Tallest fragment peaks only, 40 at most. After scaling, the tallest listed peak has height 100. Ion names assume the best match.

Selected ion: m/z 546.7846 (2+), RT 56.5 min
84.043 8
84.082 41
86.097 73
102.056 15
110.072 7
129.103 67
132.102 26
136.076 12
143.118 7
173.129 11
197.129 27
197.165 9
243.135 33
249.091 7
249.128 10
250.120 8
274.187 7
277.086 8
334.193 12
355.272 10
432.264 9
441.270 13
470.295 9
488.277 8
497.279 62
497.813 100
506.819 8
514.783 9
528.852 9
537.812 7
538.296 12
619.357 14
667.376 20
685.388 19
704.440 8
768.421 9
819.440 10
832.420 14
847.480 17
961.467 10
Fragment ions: 86.10 (Imm-L/I); 84.08 (Imm-K-NH3); 243.14 (y2-H2O); 132.10 (y1); 667.38 (b6-H2O); 685.39 (b6); 102.06 (Imm-E); 832.42 (b7); 334.19 (b6-H2O++); 961.47 (b8); 355.27 (b3); 514.78 (precursor-CH4SO++); 470.30 (b4); 768.42 (b7-CH4SO); 84.04 (Imm-E-H2O)
Candidate: KLLDNTM(ox)EI
Match probability: 99%
Lower-ranked matches: none found
Modified residues: oxidation on M7
Molecular formula: C46H81N11O17S
Theoretical neutral mass: 1091.5533 Da
Mass error: +1.3 ppm
Matched intensity: 40%
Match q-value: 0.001
Taxon: Homo sapiens

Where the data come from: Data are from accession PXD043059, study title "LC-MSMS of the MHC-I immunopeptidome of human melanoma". The sample originates from Homo sapiens. Sample conditions: extract: MHC class I immunoprecipitated peptides. Prep note: protease digestion skipped. Data acquired on orbitrap.